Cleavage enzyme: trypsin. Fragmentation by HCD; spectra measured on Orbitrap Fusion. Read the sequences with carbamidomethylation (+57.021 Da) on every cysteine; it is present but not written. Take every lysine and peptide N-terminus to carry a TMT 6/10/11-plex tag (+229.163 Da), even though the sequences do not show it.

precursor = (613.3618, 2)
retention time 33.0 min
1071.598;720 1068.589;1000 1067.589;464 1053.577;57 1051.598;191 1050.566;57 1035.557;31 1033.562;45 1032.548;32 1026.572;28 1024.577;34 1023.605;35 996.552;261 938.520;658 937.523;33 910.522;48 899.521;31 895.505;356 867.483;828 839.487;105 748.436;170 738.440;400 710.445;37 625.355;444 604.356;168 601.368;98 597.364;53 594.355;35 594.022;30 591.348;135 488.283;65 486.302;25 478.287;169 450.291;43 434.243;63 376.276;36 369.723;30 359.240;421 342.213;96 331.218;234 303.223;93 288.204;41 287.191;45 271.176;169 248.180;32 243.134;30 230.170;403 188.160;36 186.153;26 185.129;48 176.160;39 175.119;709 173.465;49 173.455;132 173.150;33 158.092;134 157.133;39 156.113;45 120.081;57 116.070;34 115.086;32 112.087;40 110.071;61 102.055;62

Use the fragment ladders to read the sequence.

The uncharged mass of the precursor at m/z 613.3618 (2+) is 1224.709 Da.

Reading from the C-terminal end, the y series starts at water plus a proton (19.018):
y1 175.119: +156.101 = R
y2 288.204: +113.085 = L/I
y3 359.240: +71.036 = A
y4 488.283: +129.043 = E
y5 601.368: +113.085 = L/I
y6 748.436: +147.068 = F
y7 895.505: +147.069 = F
From the last y ion up to MH+: 330.21 = T with the terminal +229.16

b ladder (N-terminus first), start = proton (1.007):
b1 331.218: +330.211 = T with the terminal +229.16
b2 478.287: +147.069 = F
b3 625.355: +147.068 = F
b4 738.440: +113.085 = L/I
b5 867.483: +129.043 = E
b6 938.520: +71.037 = A
b7 1051.598: +113.078 = L/I
Going from the last b ion to the whole peptide (MH+ minus water): 156.11 = R

Answer: the peptide is TFFLEALR, with calculated mass 1224.707 Da. Telling L from I takes more than these masses.

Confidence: secure, 99%
Explained peaks: 867.483 is b5, 175.119 is y1, 938.520 is b6, 625.355 is b3, 359.240 is y3, 230.170 is intact tag, 738.440 is b4, 895.505 is y7, 331.218 is b1, 1051.598 is b7, 748.436 is y6, 271.176 is y2-NH3, 478.287 is b2, 604.356 is parent-H2O++, 158.092 is y1-NH3, 839.487 is a5, 601.368 is y5, 342.213 is y3-NH3, 303.223 is a1, 488.283 is y4, 102.055 is immonium E, 120.081 is immonium F, 597.364 is a3, 910.522 is a6, 185.129 is AL internal, 450.291 is a2, 288.204 is y2, 112.087 is immonium R-NH3, 157.133 is AL-CO internal, 710.445 is a4, 1023.605 is a7, 243.134 is LE internal